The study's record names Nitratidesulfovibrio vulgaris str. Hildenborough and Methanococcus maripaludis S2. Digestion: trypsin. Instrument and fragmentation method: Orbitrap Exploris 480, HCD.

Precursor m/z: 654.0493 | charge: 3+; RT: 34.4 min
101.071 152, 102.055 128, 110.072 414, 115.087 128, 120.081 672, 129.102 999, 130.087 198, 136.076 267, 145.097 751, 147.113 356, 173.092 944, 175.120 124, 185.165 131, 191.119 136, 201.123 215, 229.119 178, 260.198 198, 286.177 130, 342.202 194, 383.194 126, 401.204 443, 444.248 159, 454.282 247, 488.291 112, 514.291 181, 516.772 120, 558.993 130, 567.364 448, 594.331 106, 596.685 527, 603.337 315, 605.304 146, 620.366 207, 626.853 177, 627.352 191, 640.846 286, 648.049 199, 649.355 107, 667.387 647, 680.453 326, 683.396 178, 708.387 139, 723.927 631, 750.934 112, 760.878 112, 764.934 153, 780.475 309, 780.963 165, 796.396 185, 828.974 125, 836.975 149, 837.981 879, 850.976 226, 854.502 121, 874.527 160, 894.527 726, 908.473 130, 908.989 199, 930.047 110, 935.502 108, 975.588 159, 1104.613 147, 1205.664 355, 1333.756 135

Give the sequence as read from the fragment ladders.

The precursor m/z of 654.0493 at charge 3+ translates to a neutral mass of 1959.126 Da.

Here is the y series, read from the C-terminus and starting from water plus a proton (19.018):
y1 147.113: +128.095 = K
y2 260.198: +113.085 = L/I
y4 454.282: +194.084 = tentatively G + H, order unknown
y5 567.364: +113.082 = L/I
y6 680.453: +113.089 = L/I
y8 874.527: +194.074 = tentatively G + H, order unknown
y9 975.588: +101.061 = T
y10 1104.613: +129.025 = E
y11 1205.664: +101.051 = T
y12 1333.756: +128.092 = K
Remaining mass between the last y ion and MH+: 626.38 = a gap that this step does not resolve

In the b series, reading runs from the N-terminus and begins at a proton (1.007):
b2 173.092: +172.085 = tentatively A + T, order unknown
b3 286.177: +113.085 = L/I
b4 401.204: +115.027 = D
b5 514.291: +113.087 = L/I

b 514.291 plus y 1333.756 differs from the neutral mass plus two protons by 113.09 = L/I

These steps get as far as {172.085}LDLLKTET{194.074}LL{194.084}LK, leaving the gaps open. L is written for L/I.

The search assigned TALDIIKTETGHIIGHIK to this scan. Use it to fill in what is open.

Gap 172.085 -> TA (172.085)
Gap 194.074 -> GH (194.080)
Gap 194.084 -> GH (194.080)
Calculated mass 1959.115 Da; observed 1959.126 Da.

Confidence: good
Other candidates: TALDIIKTETGHILGHIK [speculative]
Ions assigned for the first candidate: imm. E = 102.06, imm. H = 110.07, y1-H2O = 129.10, y1-NH3 = 130.09, a2 = 145.10, y1 = 147.11, b2 = 173.09, internal LD-CO = 201.12, internal LD = 229.12, y2 = 260.20, b3 = 286.18, internal LDI = 342.20, b4-H2O = 383.19, b4 = 401.20, y4 = 454.28, y9++ = 488.29, b5 = 514.29, y15+++ = 558.99, y5 = 567.36, y11-H2O++ = 594.33, y16+++ = 596.69, y11++ = 603.34, y17+++ = 620.37, b12++ = 640.85, p-H2O+++ = 648.05, y12++ = 667.39, y6 = 680.45, y13++ = 723.93, y14++ = 780.48, y15-H2O++ = 828.97, y15++ = 837.98, b16++ = 850.98, y8 = 874.53, y16++ = 894.53, y17++ = 930.05, y9 = 975.59, y10 = 1104.61, y11 = 1205.66, y12 = 1333.76